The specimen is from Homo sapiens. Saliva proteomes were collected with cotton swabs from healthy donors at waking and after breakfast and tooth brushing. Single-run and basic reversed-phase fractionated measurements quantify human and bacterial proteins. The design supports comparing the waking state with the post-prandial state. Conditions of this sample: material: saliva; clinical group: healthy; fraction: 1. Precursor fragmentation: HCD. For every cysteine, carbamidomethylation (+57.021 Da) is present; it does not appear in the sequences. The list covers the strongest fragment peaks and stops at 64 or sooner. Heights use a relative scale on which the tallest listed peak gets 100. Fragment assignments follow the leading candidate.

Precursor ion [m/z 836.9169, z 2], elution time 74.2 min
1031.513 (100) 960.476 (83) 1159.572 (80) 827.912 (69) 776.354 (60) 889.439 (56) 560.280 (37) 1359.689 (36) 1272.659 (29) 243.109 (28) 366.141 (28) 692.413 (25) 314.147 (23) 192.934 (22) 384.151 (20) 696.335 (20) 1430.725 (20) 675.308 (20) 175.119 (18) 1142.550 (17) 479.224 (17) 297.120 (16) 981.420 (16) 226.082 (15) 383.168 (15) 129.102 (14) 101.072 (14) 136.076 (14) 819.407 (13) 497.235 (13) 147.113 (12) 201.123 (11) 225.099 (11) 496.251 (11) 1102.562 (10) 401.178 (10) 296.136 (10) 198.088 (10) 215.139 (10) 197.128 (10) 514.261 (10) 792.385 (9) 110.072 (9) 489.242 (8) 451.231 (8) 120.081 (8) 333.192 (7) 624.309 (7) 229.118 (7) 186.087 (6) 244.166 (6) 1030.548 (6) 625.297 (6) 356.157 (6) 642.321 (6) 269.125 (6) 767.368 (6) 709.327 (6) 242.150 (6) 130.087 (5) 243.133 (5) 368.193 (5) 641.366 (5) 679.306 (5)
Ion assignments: 101.072 -> a1; 186.087 -> internal NA; 197.128 -> internal IT-H2O; 201.123 -> internal SL; 215.139 -> internal IT; 225.099 -> b2-H2O; 226.082 -> b2-NH3; 242.150 -> internal LQ; 243.109 -> b2; 296.136 -> b3-H2O; 297.120 -> b3-NH3; 314.147 -> b3; 383.168 -> b4-H2O; 384.151 -> b4-NH3; 401.178 -> b4; 489.242 -> y4; 496.251 -> b5-H2O; 497.235 -> b5-NH3; 514.261 -> b5; 560.280 -> y5; 624.309 -> b6-H2O; 625.297 -> b6-NH3; 642.321 -> b6; 675.308 -> y6; 696.335 -> b7-NH3; 767.368 -> b8-NH3; 776.354 -> y7; 827.912 -> parent-H2O(2+); 889.439 -> y8; 960.476 -> y9; 1031.513 -> y10; 1142.550 -> y11-NH3; 1159.572 -> y11; 1272.659 -> y12; 1359.689 -> y13; 1430.725 -> y14
Best hit: QNASLQAAITDAEQRG - secure
Modifications: none; From protein: Keratin, type II cytoskeletal 78 (KRT78, Q8N1N4); Measured neutral mass: 1671.819 Da